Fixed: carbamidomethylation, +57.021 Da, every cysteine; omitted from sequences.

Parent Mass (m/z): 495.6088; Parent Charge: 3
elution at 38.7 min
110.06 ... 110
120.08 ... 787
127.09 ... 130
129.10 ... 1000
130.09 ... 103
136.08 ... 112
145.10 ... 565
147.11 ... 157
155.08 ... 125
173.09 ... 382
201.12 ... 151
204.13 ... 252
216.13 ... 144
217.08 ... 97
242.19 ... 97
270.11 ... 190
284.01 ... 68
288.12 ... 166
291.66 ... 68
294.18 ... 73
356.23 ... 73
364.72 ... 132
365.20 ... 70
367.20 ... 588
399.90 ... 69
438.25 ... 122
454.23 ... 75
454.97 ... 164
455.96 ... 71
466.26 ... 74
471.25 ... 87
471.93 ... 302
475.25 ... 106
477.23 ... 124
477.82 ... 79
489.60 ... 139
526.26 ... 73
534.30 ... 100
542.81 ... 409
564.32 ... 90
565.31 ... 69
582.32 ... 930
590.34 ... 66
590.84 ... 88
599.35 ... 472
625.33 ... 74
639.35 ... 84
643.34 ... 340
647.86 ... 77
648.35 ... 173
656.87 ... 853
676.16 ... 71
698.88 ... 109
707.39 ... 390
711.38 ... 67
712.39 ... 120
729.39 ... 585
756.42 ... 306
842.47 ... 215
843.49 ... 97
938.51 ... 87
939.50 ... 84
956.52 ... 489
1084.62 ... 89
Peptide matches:
1. ATDLKNLFSKYGK	near certain
Modified residues: none
Chemical formula: C68H109N17O20
Calculated monoisotopic mass: 1483.8035 Da
Precursor mass error: +0.7 ppm
Share of listed intensity explained: 86%
Cleavages seen: 11 of 12
Precursor neutral mass: 1483.805 Da
Residues the ladder does not order: S9-K10
Assigned peaks:
* 120.08 = imm(F)
* 129.10 = y1-H2O
* 130.09 = y1-NH3
* 136.08 = imm(Y)
* 145.10 = a2
* 147.11 = y1
* 155.08 = b2-H2O
* 173.09 = b2
* 204.13 = y2
* 216.13 = internal SK
* 217.08 = internal TD
* 242.19 = internal LK
* 270.11 = b3-H2O
* 288.12 = b3
* 291.66 = y5^2+
* 356.23 = internal LKN
* 365.20 = y6^2+
* 367.20 = y3
* 399.90 = y10^3+
* 438.25 = y11^3+
* 471.25 = internal DLKN
* 471.93 = y12^3+
* 489.60 = p-H2O^3+
* 526.26 = internal FSKY
* 534.30 = y9-NH3^2+
* 542.81 = y9^2+
* 564.32 = y5-H2O
* 582.32 = y5
* 590.84 = y10-NH3^2+
* 599.35 = y10^2+
* 625.33 = b6-H2O
* 643.34 = b6
* 647.86 = y11-H2O^2+
* 648.35 = y11-NH3^2+
* 656.87 = y11^2+
* 698.88 = y12-NH3^2+
* 707.39 = y12^2+
* 711.38 = y6-H2O
* 729.39 = y6
* 756.42 = b7
* 842.47 = y7
* 938.51 = y8-H2O
* 956.52 = y8
* 1084.62 = y9

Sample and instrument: The sample under study is from Homo sapiens. Enzymatic digestion was performed using trypsin. Fragmentation type: HCD.